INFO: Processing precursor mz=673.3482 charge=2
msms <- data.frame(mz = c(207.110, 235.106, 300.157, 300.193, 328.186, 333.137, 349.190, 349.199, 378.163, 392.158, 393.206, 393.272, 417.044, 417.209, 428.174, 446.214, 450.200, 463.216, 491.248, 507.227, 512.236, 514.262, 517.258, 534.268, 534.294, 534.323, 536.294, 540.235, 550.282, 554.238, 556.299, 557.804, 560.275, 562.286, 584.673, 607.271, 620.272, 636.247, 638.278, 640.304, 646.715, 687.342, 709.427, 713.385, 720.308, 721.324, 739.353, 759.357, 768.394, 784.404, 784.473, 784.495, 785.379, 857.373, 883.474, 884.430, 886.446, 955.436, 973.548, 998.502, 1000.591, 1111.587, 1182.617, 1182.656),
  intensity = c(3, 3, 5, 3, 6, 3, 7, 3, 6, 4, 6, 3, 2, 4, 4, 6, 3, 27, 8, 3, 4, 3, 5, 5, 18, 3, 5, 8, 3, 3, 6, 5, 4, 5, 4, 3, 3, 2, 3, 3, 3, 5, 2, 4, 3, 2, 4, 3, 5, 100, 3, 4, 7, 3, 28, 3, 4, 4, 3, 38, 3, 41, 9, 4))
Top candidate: YALDVPMYFVK, 0.99
Chemical formula: C66H96N12O16S; Theoretical neutral mass: 1344.6788 Da; Error: +2.3 ppm; Share of listed intensity explained: 62%; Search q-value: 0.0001; Residues the ladder does not order: M7-K11
Annotation: 207.110 -> a2, 235.106 -> b2, 300.157 -> int ALD, 328.186 -> int LDV, 463.216 -> b4, 491.248 -> y8-NH3++, 534.294 -> a5, 556.299 -> y9++, 562.286 -> b5, 687.342 -> y5, 784.404 -> y6, 883.474 -> y7, 998.502 -> y8, 1111.587 -> y9, 1182.617 -> y10

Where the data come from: The sample derives from Caulobacter vibrioides NA1000. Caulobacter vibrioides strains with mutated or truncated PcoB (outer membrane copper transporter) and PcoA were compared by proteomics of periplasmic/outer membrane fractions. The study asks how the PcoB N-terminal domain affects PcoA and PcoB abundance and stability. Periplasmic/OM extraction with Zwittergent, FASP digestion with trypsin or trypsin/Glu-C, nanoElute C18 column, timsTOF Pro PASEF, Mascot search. Recorded for this sample: strain: NA1000; medium: PYE. For digestion, trypsin was used. MS used: timsTOF Pro.